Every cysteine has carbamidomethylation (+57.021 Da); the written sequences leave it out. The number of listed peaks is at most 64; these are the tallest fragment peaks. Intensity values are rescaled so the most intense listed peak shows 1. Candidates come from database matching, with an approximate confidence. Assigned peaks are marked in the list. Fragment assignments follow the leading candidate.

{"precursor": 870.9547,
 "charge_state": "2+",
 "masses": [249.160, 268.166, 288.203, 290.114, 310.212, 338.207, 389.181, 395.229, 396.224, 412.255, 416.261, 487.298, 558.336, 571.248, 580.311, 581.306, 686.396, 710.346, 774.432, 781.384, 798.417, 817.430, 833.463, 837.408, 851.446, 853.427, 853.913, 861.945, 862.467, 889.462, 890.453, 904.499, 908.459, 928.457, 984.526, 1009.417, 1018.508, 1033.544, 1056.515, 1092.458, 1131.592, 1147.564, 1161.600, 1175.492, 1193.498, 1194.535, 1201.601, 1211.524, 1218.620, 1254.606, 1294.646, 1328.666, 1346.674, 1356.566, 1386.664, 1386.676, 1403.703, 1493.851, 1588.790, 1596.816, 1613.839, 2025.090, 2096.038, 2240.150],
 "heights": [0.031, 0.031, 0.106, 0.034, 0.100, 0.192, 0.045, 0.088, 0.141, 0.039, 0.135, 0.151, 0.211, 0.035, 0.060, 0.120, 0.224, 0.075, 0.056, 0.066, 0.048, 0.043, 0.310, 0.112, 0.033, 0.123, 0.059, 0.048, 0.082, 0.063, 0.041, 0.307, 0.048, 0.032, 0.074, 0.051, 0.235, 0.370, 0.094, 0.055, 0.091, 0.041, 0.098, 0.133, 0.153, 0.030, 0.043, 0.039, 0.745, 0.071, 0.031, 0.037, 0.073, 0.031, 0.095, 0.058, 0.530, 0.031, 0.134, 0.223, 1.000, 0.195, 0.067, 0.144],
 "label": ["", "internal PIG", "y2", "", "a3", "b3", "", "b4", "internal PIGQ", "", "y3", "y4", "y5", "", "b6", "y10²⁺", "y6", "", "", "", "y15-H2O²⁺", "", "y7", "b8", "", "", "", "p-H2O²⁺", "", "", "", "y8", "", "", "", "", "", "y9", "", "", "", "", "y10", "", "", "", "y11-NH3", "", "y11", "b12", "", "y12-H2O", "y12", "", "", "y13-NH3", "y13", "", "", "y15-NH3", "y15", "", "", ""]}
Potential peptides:
1. (+27.99)-VPIGQGQEAFQAAQLR (fairly high, 90%)
Modified residues: formylation on the N-terminus; Monoisotopic mass: 1739.8955 Da; Matched intensity: 68%; Bonds covered: 13 of 15; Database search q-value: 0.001; Neutral mass: 1739.895 Da

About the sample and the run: Sample source (organism): Flavobacterium johnsoniae. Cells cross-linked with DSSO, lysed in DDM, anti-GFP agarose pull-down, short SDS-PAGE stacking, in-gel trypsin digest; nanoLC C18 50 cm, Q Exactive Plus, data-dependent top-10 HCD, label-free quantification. Conditions of this sample: strain: CJ1827 (streptomycin-resistant derivative of ATCC 17061); material: cell lysate; medium: Casitone Yeast Extract (CYE); extract: anti-GFP co-immunoprecipitation after DSSO cross-linking. Digest: trypsin. The experiment used Q Exactive Plus as its mass spectrometer. Peaks come from MaxQuant's processed lists, in which most multiply charged fragments are given as 1+.